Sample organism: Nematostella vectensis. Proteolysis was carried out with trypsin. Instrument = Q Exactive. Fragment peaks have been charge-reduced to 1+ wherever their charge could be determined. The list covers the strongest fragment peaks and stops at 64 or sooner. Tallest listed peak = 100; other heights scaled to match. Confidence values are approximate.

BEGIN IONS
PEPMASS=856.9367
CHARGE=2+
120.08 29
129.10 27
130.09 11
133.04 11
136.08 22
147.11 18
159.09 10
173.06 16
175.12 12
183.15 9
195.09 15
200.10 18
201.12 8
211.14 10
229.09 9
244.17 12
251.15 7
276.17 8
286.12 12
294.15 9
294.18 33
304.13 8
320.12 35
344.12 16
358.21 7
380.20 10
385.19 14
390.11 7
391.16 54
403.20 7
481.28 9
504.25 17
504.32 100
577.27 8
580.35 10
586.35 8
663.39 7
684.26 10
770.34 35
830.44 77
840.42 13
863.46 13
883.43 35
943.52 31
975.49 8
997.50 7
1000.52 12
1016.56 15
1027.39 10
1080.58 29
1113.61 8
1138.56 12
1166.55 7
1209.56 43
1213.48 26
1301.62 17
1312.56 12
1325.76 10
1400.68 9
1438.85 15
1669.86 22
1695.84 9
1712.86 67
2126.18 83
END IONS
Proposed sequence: AQIVYYLAENLEMR (90%)
PTMs: none
Molecular formula: C77H121N19O23S
Intensity explained: 13%
Cleavages seen: 6 of 13
Source protein: Aldehyde dehydrogenase domain-containing protein (NEMVEDRAFT_v1g235302, A7SDD6)
Position in protein: 628-641
Residues whose order the peaks leave open: A1-Q2, L7-M13
Labelled peaks:
Imm-Y	136.08
y1+	175.12
b2+	200.10
y8+	975.49
y9+	1138.56
y10+	1301.62
y11+	1400.68
parent+	1712.86